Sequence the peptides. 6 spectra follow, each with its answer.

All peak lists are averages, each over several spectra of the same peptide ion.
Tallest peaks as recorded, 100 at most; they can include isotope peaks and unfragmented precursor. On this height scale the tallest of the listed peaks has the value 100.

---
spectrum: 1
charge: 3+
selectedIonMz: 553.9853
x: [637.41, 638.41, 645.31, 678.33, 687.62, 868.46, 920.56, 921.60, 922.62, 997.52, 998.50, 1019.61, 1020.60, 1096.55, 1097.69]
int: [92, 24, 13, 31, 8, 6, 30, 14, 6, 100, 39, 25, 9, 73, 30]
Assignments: 868.46 b5, 997.52 b6, 1096.55 b7, 998.50 b6 iso1, 1097.69 b7 iso1
Rank 1: (+304.21)-FSDVDEVIK(+304.21)
Est. probability: 90%
Modifications: an iTRAQ 8-plex tag on the N-terminus and an iTRAQ 8-plex tag on K9
Calculated monoisotopic mass: 1658.9341 Da
Share of listed intensity explained: 50%
Residues whose order the peaks leave open: F1-D5, I8-K9

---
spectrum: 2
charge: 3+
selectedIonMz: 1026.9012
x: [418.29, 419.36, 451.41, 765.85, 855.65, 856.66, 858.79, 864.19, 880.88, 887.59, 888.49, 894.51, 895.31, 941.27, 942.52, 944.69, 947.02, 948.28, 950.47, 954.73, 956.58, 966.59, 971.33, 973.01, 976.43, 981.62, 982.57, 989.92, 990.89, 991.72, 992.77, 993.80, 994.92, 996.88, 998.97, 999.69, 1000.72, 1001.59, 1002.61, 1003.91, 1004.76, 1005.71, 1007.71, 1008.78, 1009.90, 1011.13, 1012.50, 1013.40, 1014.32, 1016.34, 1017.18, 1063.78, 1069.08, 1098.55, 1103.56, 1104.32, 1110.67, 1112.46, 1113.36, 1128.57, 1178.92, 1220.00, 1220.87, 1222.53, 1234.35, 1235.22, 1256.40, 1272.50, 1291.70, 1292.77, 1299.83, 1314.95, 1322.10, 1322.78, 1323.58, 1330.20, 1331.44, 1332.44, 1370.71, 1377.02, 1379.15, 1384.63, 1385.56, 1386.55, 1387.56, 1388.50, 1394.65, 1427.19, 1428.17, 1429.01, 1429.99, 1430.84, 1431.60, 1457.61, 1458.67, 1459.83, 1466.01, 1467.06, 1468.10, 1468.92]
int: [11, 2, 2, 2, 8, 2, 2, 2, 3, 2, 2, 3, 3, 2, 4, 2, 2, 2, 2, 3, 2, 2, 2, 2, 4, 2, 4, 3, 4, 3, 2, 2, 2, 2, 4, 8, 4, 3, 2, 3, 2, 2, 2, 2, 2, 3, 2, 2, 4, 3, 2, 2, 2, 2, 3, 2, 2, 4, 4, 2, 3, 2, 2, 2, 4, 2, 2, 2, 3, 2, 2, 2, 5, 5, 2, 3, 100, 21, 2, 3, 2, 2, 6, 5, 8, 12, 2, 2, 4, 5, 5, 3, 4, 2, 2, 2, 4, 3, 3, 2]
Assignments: 942.52 y5, 999.69 y6, 1128.57 y7, 1291.70 y8, 1234.35 y15 2+, 1331.44 y17 2+, 418.29 b1, 1314.95 b17 2+, 981.62 y6-H2O, 982.57 y6-NH3, 419.36 b1 iso1, 1000.72 y6 iso1, 1292.77 y8 iso1
Rank 1: (+304.21)-LPPK(+304.21)PLEFWAYEGSPFC(+57.02)K(+304.21)
Est. probability: 99%
Modifications: an iTRAQ 8-plex tag on the N-terminus, an iTRAQ 8-plex tag on K4, carbamidomethylation on C17 and an iTRAQ 8-plex tag on K18
Calculated monoisotopic mass: 3077.6817 Da
Share of listed intensity explained: 36%
Residues whose order the peaks leave open: K4-A10, S14-C17

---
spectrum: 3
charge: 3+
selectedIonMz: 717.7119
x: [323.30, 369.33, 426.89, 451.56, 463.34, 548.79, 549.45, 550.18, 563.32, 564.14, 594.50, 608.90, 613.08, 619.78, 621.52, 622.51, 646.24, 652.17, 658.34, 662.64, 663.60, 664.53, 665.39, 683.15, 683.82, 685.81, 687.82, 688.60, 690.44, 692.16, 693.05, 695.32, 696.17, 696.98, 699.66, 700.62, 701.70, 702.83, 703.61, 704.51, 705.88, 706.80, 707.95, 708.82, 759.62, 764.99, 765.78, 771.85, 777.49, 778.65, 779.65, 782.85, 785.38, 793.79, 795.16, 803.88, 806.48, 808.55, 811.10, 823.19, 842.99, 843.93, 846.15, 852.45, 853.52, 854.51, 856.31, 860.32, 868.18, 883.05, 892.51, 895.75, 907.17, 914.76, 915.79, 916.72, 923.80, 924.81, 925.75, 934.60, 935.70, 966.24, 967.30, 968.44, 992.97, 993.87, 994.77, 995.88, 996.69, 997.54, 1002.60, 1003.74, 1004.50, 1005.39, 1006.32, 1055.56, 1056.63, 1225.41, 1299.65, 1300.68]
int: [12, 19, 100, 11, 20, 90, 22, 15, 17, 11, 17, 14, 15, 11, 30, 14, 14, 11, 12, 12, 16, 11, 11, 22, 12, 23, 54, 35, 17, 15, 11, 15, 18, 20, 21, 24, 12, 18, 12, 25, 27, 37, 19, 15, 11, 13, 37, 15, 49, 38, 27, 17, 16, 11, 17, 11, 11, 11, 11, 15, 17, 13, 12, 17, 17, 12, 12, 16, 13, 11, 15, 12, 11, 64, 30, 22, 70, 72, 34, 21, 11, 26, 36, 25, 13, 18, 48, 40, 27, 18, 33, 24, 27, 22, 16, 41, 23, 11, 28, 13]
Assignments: 690.44 y6, 777.49 y7, 892.51 y8, 1055.56 y9, 1299.65 y11, 369.33 b1 2+, 852.45 b2, 426.89 b2 2+, 548.79 b4 2+, 687.82 b6 2+, 1056.63 y9 iso1, 1300.68 y11 iso1
Rank 1: (+304.21)-K(+304.21)DEDYDSMLGITR
Est. probability: 99%
Modifications: an iTRAQ 8-plex tag on the N-terminus and an iTRAQ 8-plex tag on K1
Calculated monoisotopic mass: 2150.1139 Da
Share of listed intensity explained: 21%
Residues whose order the peaks leave open: E3-D4, M8-R13

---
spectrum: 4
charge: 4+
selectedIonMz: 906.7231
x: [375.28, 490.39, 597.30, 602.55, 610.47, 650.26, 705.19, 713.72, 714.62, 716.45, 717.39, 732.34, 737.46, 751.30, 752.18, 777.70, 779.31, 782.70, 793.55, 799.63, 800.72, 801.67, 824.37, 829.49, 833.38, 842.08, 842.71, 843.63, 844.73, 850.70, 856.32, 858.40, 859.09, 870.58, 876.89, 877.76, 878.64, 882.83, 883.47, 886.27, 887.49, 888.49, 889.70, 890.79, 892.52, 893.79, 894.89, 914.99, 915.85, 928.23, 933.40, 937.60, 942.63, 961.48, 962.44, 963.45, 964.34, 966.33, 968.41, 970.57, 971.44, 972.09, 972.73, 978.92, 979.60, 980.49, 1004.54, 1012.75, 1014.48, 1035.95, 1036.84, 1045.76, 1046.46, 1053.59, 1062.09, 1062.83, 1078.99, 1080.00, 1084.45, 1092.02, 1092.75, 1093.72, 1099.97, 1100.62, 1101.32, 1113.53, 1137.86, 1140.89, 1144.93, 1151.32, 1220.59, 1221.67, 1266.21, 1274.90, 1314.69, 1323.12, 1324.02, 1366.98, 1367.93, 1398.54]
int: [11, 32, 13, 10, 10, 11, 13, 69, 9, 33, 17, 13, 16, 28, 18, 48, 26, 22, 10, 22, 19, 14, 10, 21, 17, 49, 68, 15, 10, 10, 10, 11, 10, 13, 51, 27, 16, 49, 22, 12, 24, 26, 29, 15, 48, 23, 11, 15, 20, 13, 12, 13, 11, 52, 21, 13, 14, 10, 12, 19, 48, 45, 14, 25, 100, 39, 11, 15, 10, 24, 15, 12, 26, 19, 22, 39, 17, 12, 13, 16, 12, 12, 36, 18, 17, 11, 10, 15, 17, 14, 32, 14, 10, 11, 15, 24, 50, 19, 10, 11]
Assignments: 375.28 y3, 602.55 y5, 716.45 y6, 829.49 y7, 1014.48 y9, 713.72 y14 2+, 777.70 y15 2+, 842.08 y16 2+, 1012.75 y19 2+, 1062.09 y20 2+, 1274.90 y24 2+, 1366.98 y26 2+, 650.26 b3, 779.31 b4, 892.52 b5, 979.60 b6, 971.44 b15 2+, 1099.97 b17 2+, 1398.54 b24 2+, 961.48 b6-H2O, 717.39 y6 iso1, 962.44 b6-H2O iso1, 980.49 b6 iso1
Rank 1: (+304.21)-ESEELSPPSQIVDLLEQPEGGANALNINSLR
Est. probability: 99%
Modifications: an iTRAQ 8-plex tag on the N-terminus
Calculated monoisotopic mass: 3622.8633 Da
Share of listed intensity explained: 34%
Residues whose order the peaks leave open: E1-E3, P8-I11, D13-L15, P18-A22, N23-A24, I27-N28, S29-R31

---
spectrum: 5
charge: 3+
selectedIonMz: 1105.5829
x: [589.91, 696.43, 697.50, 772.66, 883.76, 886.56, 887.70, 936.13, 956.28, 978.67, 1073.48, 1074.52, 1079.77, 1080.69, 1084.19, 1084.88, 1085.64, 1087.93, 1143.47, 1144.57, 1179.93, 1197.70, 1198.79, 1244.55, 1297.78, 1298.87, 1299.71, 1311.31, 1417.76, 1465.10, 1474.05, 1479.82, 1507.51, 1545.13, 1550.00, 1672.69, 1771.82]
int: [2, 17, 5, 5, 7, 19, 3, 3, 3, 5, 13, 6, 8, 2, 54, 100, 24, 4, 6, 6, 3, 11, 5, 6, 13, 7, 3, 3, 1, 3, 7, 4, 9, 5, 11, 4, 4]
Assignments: 883.76 y2, 1297.78 y6, 772.66 y8 2+, 696.43 b3, 1143.47 b7, 1244.55 b8, 1672.69 b12, 1771.82 b13, 886.56 b13 2+, 697.50 b3 iso1, 1298.87 y6 iso1
Rank 1: (+304.21)-FEDNFDATSNLNVM(+15.99)VTPTDK(+304.21)K(+304.21)
Est. probability: 90%
Modifications: an iTRAQ 8-plex tag on the N-terminus, oxidation on M14, an iTRAQ 8-plex tag on K20 and an iTRAQ 8-plex tag on K21
Calculated monoisotopic mass: 3313.7268 Da
Share of listed intensity explained: 24%
Residues whose order the peaks leave open: F1-D3, N4-A7, S9-N12, M14-V15, T16-D19

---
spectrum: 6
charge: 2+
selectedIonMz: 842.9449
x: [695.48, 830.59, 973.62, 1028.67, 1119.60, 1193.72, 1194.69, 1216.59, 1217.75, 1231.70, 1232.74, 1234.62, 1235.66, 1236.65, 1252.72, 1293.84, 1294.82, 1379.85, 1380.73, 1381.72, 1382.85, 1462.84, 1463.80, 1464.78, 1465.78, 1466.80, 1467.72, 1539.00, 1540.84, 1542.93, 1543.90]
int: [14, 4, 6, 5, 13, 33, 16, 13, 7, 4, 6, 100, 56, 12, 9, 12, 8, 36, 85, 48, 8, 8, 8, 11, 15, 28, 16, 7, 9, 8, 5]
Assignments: 1293.84 y8, 1119.60 b7, 1234.62 b8, 695.48 b4-H2O, 1216.59 b8-H2O, 1217.75 b8-H2O iso1, 1235.66 b8 iso1, 1294.82 y8 iso1
Rank 1: (+304.21)-SGTYFC(+57.02)VDK(+304.21)
Est. probability: 98%
Modifications: an iTRAQ 8-plex tag on the N-terminus, carbamidomethylation on C6 and an iTRAQ 8-plex tag on K9
Calculated monoisotopic mass: 1683.8752 Da
Share of listed intensity explained: 37%
Residues whose order the peaks leave open: G2-V7

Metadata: The sample comes from Arabidopsis thaliana. The peptide ions were fragmented by CID. Fragment masses are of low resolution, good to about 0.5 m/z.